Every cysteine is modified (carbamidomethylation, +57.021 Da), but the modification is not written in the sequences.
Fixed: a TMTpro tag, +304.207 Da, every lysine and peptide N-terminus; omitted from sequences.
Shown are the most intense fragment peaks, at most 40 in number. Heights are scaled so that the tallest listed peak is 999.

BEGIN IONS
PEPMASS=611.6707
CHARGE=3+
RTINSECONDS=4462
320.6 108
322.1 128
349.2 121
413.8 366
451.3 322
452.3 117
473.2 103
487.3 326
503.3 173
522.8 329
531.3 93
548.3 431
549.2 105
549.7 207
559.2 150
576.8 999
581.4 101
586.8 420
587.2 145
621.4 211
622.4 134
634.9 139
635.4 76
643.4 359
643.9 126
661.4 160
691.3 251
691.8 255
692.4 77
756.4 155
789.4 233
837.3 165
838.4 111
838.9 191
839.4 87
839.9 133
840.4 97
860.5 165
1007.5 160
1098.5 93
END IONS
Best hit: VVHGEFAQLPEFR
Certainty: 0.99
Modifications: only the fixed ones; Chemical formula: C79[13C]7H130N20[15N]2O22; Precursor mass error: -0.2 ppm; Explained intensity: 56%; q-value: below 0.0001; Source protein: Putative serine/threonine protein kinase (KY5_3665, A0A291QB31); Stretches of unproven order: V1-V2, H3-G4, F12-R13
Annotated peaks: 548.3: y4 | 586.8: b8++ | 413.8: b5++ | 643.4: b9++ | 522.8: b7++ | 487.3: b6++ | 451.3: y3 | 691.8: b10++ | 789.4: y6 | 503.3: b2 | 860.5: y7 | 1007.5: y8 | 661.4: y5 | 756.4: b11++ | 634.9: b9-NH3++ or b9-H2O++ | 322.1: y2 | 349.2: b4++ | 452.3: y3 M+1 | 549.2: y4 M+1 | 531.3: y4-NH3

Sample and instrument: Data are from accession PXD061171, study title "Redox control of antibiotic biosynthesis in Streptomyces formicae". The sample was obtained from Streptomyces formicae. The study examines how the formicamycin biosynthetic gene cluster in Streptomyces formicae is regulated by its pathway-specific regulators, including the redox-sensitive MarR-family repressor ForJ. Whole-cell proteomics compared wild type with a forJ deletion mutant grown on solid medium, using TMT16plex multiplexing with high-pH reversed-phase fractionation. Recorded for this sample: material: whole-cell biomass; medium: SFM agar; time: 5 days growth. enzyme=trypsin. The fragmentation method was CID, and the measurements were made on Orbitrap Eclipse. Low-resolution MS/MS; allow 0.5 m/z on fragment masses.